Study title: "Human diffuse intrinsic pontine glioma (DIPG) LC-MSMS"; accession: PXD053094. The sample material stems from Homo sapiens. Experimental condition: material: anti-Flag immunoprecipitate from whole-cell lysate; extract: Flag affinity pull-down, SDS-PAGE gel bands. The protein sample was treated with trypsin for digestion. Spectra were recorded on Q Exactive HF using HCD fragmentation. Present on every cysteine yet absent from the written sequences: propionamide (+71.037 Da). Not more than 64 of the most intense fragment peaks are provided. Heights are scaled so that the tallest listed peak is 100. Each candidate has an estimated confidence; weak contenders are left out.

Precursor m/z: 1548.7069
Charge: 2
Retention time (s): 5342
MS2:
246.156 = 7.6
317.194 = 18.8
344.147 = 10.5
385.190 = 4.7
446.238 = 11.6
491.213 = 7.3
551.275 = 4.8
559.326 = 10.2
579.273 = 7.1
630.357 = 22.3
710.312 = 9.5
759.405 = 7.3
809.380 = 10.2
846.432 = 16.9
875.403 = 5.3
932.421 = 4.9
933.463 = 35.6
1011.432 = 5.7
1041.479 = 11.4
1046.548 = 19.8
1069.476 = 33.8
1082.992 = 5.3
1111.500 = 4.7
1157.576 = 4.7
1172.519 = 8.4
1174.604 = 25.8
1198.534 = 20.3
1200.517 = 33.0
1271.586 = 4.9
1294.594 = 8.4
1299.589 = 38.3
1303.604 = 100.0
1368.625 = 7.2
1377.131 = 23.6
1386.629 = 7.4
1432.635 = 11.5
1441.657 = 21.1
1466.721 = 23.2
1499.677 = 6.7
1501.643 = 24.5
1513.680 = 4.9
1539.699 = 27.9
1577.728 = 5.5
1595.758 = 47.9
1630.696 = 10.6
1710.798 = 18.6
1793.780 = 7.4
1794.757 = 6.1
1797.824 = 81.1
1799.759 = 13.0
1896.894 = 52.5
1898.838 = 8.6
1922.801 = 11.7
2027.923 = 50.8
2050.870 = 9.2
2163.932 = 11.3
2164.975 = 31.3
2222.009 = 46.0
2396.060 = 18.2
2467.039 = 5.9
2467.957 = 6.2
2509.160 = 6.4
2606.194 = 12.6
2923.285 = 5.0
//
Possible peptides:
#1 VDEFPLCGHMVSDEYEQLSSEALEAAR - almost certain, 99%
Chemical formula: C132H202N34O48S2 | Calculated mass: 3095.3852 Da | Share of listed intensity explained: 93% | Taxon: Homo sapiens
Annotated peaks: y2 at 246.16, y3 at 317.19, b3 at 344.15, PLC internal at 385.19, y4 at 446.24, b4 at 491.21, y5 at 559.33, PLCGH internal at 579.27, y6 at 630.36, PLCGHM internal at 710.31, y7 at 759.41, y8 at 846.43, b7 at 875.40, b8 at 932.42, y9 at 933.46, a9 at 1041.48, y10 at 1046.55, b9 at 1069.48, y19^2 at 1082.99, y20^2 at 1111.50, y11-17 at 1157.58, a10 at 1172.52, y11 at 1174.60, y21^2 at 1198.53, b10 at 1200.52, y23-18^2 at 1294.59, b11 at 1299.59, y23^2 at 1303.60, b12-18 at 1368.63, y24^2 at 1377.13, b12 at 1386.63, y25-18^2 at 1432.64, y25^2 at 1441.66, y13 at 1466.72, b13 at 1501.64, prec-18^2 at 1539.70, y14-18 at 1577.73, y14 at 1595.76, b14 at 1630.70, y15 at 1710.80, b15 at 1793.78, y16 at 1797.82, y17 at 1896.89, b16 at 1922.80, y18 at 2027.92, b17 at 2050.87, b18 at 2163.93, y19 at 2164.98, y20 at 2222.01, y21 at 2396.06, b21 at 2467.04, y22 at 2509.16, y23 at 2606.19